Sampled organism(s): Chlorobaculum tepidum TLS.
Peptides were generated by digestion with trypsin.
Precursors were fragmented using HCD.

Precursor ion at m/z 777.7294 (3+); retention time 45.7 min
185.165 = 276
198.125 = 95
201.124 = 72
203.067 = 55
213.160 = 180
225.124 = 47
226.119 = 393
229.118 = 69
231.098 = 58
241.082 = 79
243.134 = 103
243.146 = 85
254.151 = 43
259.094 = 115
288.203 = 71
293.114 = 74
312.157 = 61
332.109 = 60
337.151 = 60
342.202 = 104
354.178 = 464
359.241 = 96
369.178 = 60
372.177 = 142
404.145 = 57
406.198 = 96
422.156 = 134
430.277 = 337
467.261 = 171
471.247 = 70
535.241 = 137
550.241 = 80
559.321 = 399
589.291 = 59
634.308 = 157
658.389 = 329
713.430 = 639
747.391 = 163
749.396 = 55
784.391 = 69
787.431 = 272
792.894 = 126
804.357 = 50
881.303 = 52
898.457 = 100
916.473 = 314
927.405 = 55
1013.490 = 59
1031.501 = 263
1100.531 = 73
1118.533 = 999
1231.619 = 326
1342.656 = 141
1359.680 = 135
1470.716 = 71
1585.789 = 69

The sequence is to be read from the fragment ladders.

Precursor (3+) at m/z 777.7294: neutral mass 2330.166 Da.

In the y series, reading runs from the C-terminus and begins at water plus a proton (19.018):
y2 288.203: +269.185 = a gap consistent with L/I + R
y3 359.241: +71.038 = A
y4 430.277: +71.036 = A
y5 559.321: +129.044 = E
y6 658.389: +99.068 = V
y7 787.431: +129.042 = E
y8 916.473: +129.042 = E
y9 1031.501: +115.028 = D
y10 1118.533: +87.032 = S
y11 1231.619: +113.086 = L/I
y12 1359.680: +128.061 = Q
Gap between the last y ion and the whole peptide (MH+): 971.49 = a stretch of undetermined residues

Start at 1.007 (a proton) and follow the b series from the N-terminus:
b2 213.160: +212.153 = a gap consistent with L/I + V
b3 342.202: +129.042 = E
b4 471.247: +129.045 = E
b5 634.308: +163.061 = Y
b6 747.391: +113.083 = L/I

Between the cleavages of b 747.391 and y 1359.680, by the precursor mass: 225.11 = a gap consistent with P + Q

What the steps support is [212.153]EEYL[225.11]QLSDEEVEAA[269.185]; they leave the rest open. Each L may be isoleucine.

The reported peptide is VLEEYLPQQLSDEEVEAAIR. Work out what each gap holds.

212.153 = VL (calculated 212.152)
225.11 = PQ (calculated 225.111)
269.185 = IR (calculated 269.185)
Whole peptide: calculated 2330.164 Da, measured 2330.166.

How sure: 0.99
Explained peaks:
185.165 a2
198.125 int(PQ-CO)
201.124 int(LS)
203.067 int(SD)
213.160 b2
225.124 int(LE-H2O)
226.119 int(PQ)
229.118 int(EV)
231.098 int(EE-CO)
241.082 int(EE-H2O)
243.134 int(LE)
259.094 int(EE)
288.203 y2
293.114 int(EY)
332.109 int(SDE)
342.202 b3
354.178 int(PQQ)
359.241 y3
372.177 int(LEE)
404.145 int(EEY-H2O)
406.198 int(EYL)
422.156 int(EEY)
430.277 y4
467.261 int(LPQQ)
471.247 b4
535.241 int(LEEY)
559.321 y5
634.308 b5
658.389 y6
747.391 b6
784.391 y14-NH3^2
787.431 y7
792.894 y14^2
898.457 y8-H2O
916.473 y8
1013.490 y9-H2O
1031.501 y9
1100.531 y10-H2O
1118.533 y10
1231.619 y11
1342.656 y12-NH3
1359.680 y12
1470.716 y13-NH3